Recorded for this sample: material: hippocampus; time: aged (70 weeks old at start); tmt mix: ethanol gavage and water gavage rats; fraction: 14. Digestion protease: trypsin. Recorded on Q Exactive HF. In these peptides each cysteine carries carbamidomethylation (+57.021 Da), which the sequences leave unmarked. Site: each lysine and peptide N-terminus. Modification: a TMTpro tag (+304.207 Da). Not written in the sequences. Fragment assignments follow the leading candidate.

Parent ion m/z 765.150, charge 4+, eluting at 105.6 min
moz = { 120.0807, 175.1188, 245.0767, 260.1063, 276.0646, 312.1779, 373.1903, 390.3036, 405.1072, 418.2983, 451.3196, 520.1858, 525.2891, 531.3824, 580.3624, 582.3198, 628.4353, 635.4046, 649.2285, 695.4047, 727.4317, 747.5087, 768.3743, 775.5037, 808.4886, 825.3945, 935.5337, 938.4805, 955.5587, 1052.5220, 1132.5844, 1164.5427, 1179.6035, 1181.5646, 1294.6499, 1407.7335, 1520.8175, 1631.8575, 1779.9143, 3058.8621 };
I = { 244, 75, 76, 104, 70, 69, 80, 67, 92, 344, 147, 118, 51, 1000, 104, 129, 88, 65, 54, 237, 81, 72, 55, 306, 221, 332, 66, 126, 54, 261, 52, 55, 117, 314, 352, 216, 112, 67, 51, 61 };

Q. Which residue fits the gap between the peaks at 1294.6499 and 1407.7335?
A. The distance between the peaks is 113.0836, which fits the residue mass of leucine or isoleucine (L/I), 113.0841.

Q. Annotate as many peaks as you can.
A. y1 = 175.1188 | y2 = 312.1779 | y4 = 525.2891 | y6 = 768.3743 | y7 = 825.3945 | y8 = 938.4805 | y9 = 1052.5220 | y10 = 1181.5646 | y11 = 1294.6499 | y12 = 1407.7335 | y13 = 1520.8175 | y15 = 1779.9143 | b1 = 418.2983 | b2 = 531.3824 | b3 = 628.4353 | b4 = 775.5037 | b5 = 935.5337 | b7 = 1179.6035 | y10-NH3 = 1164.5427 | y14-NH3 = 1631.8575 | a1 = 390.3036 | a4 = 747.5087 | int DE = 245.0767 | int MQ = 260.1063 | int CD = 276.0646 | int MQL = 373.1903 | int CDE = 405.1072 | int PFCD = 520.1858 | int PFCDE = 649.2285 | immonium F = 120.0807

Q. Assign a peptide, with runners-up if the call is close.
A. ILPFCDEVMQLLLENLGNENVHR, confident